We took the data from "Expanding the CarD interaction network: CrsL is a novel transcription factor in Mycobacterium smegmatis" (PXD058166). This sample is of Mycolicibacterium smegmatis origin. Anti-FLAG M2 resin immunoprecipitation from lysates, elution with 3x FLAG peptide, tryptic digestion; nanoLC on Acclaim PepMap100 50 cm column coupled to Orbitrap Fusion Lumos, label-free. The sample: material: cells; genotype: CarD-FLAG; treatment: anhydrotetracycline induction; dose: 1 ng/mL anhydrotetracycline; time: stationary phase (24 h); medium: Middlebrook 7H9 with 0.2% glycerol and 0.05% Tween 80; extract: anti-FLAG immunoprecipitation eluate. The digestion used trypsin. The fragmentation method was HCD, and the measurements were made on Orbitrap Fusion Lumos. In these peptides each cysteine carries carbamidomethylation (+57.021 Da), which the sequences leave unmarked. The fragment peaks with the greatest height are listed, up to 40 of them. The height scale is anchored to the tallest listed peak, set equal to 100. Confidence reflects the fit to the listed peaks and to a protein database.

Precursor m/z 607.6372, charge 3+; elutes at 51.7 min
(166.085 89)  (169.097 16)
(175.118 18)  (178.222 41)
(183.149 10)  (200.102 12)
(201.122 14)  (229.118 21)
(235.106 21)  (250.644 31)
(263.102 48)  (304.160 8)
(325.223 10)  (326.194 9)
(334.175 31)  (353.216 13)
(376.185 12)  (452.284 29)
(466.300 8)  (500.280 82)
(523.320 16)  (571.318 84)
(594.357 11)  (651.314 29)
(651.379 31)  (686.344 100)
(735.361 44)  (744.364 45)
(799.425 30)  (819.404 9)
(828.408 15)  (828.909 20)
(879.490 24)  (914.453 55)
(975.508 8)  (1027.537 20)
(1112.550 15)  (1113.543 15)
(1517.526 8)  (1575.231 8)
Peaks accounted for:
166.085	y1
334.175	y3
263.102	b2
376.185	b3
975.508	b7
651.314	b11^2
744.364	b13^2
828.408	b15^2
1112.550	b9-17
735.361	b13-18^2
819.404	b15-18^2
235.106	a2
828.909	b15^2 isotope
Top candidate: DFIKERWPGGDVSPAF
Match probability: 90%
PTMs: none; Molecular formula: C85H121N21O24; Matched intensity: 35%; Cleavages seen: 6 of 15; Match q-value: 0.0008; Protein match: Lipoprotein (MSMEG_3058, A0QWT6); Taxon: Mycolicibacterium smegmatis
Probable co-eluting peptide: AAPLLQAQIDIDAPVER/3 at m/z 607.33, with y1 175.118, y2 304.160, b4 353.216, b5 466.300, y4 500.280, y5 571.318, b6 594.357, y6 686.344, y7 799.425, y8 914.453, y9 1027.537